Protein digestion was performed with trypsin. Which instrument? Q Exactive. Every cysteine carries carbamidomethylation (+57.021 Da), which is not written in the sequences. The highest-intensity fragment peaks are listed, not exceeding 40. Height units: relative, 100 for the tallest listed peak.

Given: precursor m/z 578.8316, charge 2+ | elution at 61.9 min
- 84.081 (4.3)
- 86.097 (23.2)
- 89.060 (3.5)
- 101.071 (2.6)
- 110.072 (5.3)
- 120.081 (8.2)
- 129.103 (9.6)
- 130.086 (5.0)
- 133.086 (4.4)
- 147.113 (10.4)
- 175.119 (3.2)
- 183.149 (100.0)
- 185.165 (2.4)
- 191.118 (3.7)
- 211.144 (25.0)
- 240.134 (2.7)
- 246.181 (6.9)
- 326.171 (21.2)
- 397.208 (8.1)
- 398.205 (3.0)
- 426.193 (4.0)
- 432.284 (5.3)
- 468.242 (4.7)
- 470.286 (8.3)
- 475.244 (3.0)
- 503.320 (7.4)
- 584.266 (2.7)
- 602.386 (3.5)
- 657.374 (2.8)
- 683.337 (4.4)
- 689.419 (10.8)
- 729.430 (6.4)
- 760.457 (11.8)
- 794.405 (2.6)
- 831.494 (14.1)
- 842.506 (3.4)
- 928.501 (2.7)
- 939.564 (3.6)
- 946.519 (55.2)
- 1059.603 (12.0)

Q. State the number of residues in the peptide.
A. The peptide is 12 residues long.

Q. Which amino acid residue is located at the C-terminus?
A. That is lysine (K).

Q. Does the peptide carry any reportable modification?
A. No, there is none to report.

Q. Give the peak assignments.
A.
immonium K-NH3: 84.081
immonium L/I: 86.097
y1-H2O: 129.103
y1-NH3: 130.086
y1: 147.113
a2: 183.149
b2: 211.144
y2: 246.181
b3: 326.171
b4: 397.208
y4: 432.284
b5: 468.242
y5: 503.320
y6: 602.386
y7: 689.419
y8: 760.457
b9-H2O: 794.405
y9: 831.494
y10: 946.519
y11: 1059.603

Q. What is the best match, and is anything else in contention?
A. PIDAASVASVVK
Probability correct: 0.99

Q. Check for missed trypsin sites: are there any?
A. No missed sites.

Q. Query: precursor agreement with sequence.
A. Error -1.1 ppm vs. calculated m/z 578.8322.

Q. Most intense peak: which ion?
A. Ion a2 is the peak at m/z 183.149: the first 2 residues (PI), charge 1+, minus CO.